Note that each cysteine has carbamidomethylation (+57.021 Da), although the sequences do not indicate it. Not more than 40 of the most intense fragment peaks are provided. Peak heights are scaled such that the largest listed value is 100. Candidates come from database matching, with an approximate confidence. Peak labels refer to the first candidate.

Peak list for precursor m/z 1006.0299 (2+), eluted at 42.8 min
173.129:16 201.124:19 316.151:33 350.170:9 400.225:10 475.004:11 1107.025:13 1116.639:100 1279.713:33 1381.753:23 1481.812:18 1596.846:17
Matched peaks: 1116.639 y9 | 1279.713 y10 | 1481.812 y12 | 1596.846 y13 | 201.124 b2 | 316.151 b3 | 173.129 a2
Best hit: SLDVDTTYPYLINEVLR (high)
Modified residues: none
Molecular formula: C91H143N21O30
Calculated mass: 2010.0310 Da
Precursor error: +7.1 ppm
Matched intensity: 78%
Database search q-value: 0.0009
Measured neutral mass: 2010.045 Da
Stretches of unproven order: S1-L2, P9-R17

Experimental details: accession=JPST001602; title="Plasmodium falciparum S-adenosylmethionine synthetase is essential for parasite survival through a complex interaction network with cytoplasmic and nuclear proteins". Recorded for this sample: organism: Plasmodium falciparum; strain: NF54; extract: streptavidin pull-down of biotinylated proteins; method: nanoLC-MS/MS Orbitrap Exploris 480 DDA positive mode. For digestion, trypsin was used. Acquired with HCD fragmentation.